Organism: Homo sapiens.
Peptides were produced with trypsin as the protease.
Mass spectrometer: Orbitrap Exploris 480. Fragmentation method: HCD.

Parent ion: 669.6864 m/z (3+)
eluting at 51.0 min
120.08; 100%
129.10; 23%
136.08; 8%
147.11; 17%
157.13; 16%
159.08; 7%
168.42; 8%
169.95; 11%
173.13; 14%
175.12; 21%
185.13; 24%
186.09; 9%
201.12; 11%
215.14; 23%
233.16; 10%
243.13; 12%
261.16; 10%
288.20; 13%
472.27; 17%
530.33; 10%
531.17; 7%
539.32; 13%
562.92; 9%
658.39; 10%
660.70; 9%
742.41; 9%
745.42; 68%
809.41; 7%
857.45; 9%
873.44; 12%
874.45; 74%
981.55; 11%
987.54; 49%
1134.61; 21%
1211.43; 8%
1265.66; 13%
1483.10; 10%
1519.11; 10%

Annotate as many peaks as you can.
120.08: immonium F; 874.45: y(7); 745.42: y(6); 987.54: y(8); 185.13: b(2); 215.14: internal LE-28; 175.12: y(1); 1134.61: y(9); 157.13: a(2); 173.13: internal TV-28; 1265.66: y(10); 288.20: y(2); 539.32: b(6)-18; 873.44: b(9); 243.13: internal LE; 201.12: internal TV; 658.39: y(5); 261.16: internal FL; 233.16: internal FL-28; 530.33: y(4); 857.45: y(7)-17; 186.09: internal GQ; 742.41: b(8); 159.08: internal TG

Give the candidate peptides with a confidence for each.
IAATVTGQMFLESQELLR (high)

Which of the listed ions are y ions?
y1, y2, y4, y5, y6, y7, y8, y9 and y10.